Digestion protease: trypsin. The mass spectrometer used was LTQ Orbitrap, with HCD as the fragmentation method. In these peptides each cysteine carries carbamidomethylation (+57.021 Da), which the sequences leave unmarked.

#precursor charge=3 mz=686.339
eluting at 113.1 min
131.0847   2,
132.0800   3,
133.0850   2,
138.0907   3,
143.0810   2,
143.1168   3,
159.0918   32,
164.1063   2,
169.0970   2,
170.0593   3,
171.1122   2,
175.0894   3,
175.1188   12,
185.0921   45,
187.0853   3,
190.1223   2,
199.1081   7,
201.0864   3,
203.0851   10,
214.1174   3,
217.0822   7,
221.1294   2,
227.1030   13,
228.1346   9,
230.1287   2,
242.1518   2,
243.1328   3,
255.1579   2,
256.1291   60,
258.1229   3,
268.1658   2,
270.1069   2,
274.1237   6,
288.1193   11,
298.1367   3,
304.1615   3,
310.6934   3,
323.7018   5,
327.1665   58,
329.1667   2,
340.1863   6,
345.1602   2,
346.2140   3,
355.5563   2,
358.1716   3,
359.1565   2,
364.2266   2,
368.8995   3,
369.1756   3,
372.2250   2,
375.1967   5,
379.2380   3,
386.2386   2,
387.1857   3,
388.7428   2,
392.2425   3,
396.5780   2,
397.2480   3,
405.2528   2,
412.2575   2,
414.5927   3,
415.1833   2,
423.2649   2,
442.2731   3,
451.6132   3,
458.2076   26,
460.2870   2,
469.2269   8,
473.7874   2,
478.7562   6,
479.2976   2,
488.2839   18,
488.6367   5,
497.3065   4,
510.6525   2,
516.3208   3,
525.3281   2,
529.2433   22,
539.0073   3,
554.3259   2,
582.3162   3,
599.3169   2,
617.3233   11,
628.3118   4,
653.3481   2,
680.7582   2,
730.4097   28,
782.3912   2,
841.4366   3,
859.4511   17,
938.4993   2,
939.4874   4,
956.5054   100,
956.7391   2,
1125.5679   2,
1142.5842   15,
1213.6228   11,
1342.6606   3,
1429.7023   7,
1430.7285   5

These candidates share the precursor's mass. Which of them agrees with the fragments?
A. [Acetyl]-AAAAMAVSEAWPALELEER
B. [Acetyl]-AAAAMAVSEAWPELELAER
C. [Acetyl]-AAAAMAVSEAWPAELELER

B, [Acetyl]-AAAAMAVSEAWPELELAER.

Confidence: 99%
Peak labels:
- y1, 175.1188
- y2, 304.1615
- y3, 375.1967
- y4, 488.2839
- y5, 617.3233
- y6, 730.4097
- y7, 859.4511
- y8, 956.5054
- y8++, 478.7562
- y9, 1142.5842
- y10, 1213.6228
- y11, 1342.6606
- y12, 1429.7023
- b2, 185.0921
- b3, 256.1291
- b4, 327.1665
- b5, 458.2076
- b6, 529.2433
- b7, 628.3118
- y3-NH3, 358.1716
- y5-H2O, 599.3169
- y7-H2O, 841.4366
- y8-H2O, 938.4993
- y9-NH3, 1125.5679
- a3, 228.1346
- internal-AA, 143.0810
- internal-AV-CO, 143.1168
- internal-AV, 171.1122
- internal-AM-CO, 175.0894
- internal-PE-CO, 199.1081
- internal-EA, 201.0864
- internal-AM, 203.0851
- internal-AAA, 214.1174
- internal-SE, 217.0822
- internal-PE, 227.1030
- internal-AW-CO, 230.1287
- internal-EL, 243.1328
- internal-AW, 258.1229
- internal-SEA-H2O, 270.1069
- internal-AAM, 274.1237
- internal-SEA, 288.1193
- internal-PEL, 340.1863
- internal-AAAM, 345.1602
- internal-AVSE, 387.1857
- internal-PELE, 469.2269
- internal-PELEL, 582.3162
- internal-PELELA, 653.3481
- W immonium, 159.0918